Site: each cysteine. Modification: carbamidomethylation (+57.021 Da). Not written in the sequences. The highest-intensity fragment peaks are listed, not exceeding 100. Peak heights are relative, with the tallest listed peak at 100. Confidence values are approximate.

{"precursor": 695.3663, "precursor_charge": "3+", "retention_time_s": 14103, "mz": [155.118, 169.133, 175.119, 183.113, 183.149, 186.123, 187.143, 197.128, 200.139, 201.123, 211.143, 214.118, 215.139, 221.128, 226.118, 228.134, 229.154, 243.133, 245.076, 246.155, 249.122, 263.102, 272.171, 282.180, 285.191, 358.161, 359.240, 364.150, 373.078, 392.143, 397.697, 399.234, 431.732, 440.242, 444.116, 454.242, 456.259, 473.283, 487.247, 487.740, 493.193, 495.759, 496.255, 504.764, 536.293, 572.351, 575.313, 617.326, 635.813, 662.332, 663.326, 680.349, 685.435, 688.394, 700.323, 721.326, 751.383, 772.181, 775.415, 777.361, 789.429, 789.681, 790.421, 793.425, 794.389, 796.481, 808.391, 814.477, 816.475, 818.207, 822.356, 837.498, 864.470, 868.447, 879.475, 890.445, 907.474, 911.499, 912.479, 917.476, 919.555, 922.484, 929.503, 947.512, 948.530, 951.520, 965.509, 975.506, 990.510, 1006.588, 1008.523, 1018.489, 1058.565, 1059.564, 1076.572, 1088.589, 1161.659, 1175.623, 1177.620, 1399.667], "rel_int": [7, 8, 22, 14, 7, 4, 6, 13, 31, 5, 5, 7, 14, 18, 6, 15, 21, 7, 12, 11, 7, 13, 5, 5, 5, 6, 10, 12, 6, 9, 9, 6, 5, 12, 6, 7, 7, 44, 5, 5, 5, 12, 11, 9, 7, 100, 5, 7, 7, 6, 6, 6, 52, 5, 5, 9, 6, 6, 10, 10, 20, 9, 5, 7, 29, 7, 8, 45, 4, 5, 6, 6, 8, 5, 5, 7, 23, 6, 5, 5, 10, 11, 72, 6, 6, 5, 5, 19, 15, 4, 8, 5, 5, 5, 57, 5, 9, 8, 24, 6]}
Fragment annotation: 175.119 is y1, 246.155 is y2, 359.240 is y3, 473.283 is y4, 572.351 is y5, 685.435 is y6, 814.477 is y7, 929.503 is y8, 1076.572 is y9, 1177.620 is y10, 399.234 is b3, 536.293 is b4, 680.349 is b6, 794.389 is b7, 397.697 is b7^2, 907.474 is b8, 454.242 is b8^2, 1008.523 is b9, 504.764 is b9^2, 635.813 is b11^2, 1399.667 is b12, 456.259 is y4-17, 911.499 is y8-18, 912.479 is y8-17, 1058.565 is y9-18, 662.332 is b6-18, 663.326 is b6-17, 777.361 is b7-17, 890.445 is b8-17, 990.510 is b9-18, 495.759 is b9-18^2, 496.255 is b9-17^2, 879.475 is a8, 186.123 is int. VN-28, 187.143 is int. IT-28, 197.128 is int. IT-18, 200.139 is int. NI-28, 214.118 is int. VN, 215.139 is int. IT, 221.128 is int. TF-28, 228.134 is int. NI, 243.133 is int. EI, 245.076 is int. DE, 249.122 is int. TF, 263.102 is int. FD, 358.161 is int. DEI, 364.150 is int. TFD, 392.143 is int. FDE, 493.193 is int. TFDE, 1059.564 is y9-18 iso1
Potential peptides:
1. (+43.01)-NIKHSGNITFDEIVNIAR (confidence 85%)
2. NIK(+43.01)HSGNITFDEIVNIAR (confidence 10%)
The fragments leave the site open.
Modifications: carbamylation on the N-terminus | Chemical formula: C90H146N28O29 | Share of listed intensity explained: 69% | Protein: Large ribosomal subunit protein uL11 (RPL12, P30050) | Species: Homo sapiens

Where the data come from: The origin of the sample is Homo sapiens. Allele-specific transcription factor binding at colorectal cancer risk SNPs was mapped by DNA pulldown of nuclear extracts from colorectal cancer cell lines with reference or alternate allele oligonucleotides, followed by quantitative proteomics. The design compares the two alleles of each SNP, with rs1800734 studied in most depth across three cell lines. Sample details: strain: LoVo. Proteins were digested with trypsin. The data were collected using HCD fragmentation.